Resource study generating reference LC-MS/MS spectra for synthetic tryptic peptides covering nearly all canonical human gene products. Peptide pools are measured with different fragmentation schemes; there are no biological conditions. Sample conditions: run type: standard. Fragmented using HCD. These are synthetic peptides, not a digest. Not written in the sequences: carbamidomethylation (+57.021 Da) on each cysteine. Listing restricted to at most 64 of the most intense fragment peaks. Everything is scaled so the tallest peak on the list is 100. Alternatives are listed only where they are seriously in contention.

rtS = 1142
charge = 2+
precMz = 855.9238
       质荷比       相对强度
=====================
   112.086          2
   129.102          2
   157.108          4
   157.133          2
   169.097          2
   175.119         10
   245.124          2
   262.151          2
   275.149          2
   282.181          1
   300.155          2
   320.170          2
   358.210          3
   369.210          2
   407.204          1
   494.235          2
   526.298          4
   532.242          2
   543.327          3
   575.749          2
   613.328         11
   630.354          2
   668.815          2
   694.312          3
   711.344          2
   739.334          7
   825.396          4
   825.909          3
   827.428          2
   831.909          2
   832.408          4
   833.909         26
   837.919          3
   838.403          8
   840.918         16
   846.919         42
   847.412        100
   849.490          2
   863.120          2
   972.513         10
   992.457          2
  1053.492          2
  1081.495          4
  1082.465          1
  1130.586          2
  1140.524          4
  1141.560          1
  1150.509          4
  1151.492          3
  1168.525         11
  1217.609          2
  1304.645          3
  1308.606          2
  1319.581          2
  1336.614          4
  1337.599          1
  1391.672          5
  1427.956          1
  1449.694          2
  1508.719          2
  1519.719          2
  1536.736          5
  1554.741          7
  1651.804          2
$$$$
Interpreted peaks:
175.119  y1 +R
262.151  y2 +S
543.327  y5 +PAL
630.354  y6 +S
972.513  y10
1130.586  y12 +GT
1217.609  y13 +S
1304.645  y14 +S
1391.672  y15 +S
1554.741  y16 +Y
320.170  b2 +RY
407.204  b3 +S
494.235  b4 +S
739.334  b7 +SGT
1081.495  b11
1168.525  b12 +S
1336.614  b14 +PA
668.815  b14^2
1449.694  b15 +L
1536.736  b16 +S
157.108  y1-18
245.124  y2-17
358.210  y3-17
526.298  y5-17
613.328  y6-17
992.457  b10-18
532.242  b11-18^2
1150.509  b12-18
1151.492  b12-17
1319.581  b14-17
1519.719  b16-17
711.344  a7
1053.492  a11
1140.524  a12
846.919  parent-18^2
847.412  parent-17^2
169.097  int. PA
282.181  int. PAL
112.086  immonium R-17
Call: RYSSSGTPSSASPALSR - near certain
Theoretical neutral mass: 1709.8333 Da; Precursor mass error: -0.1 ppm; Backbone bonds with an ion: 11 of 16; Neutral mass: 1709.833 Da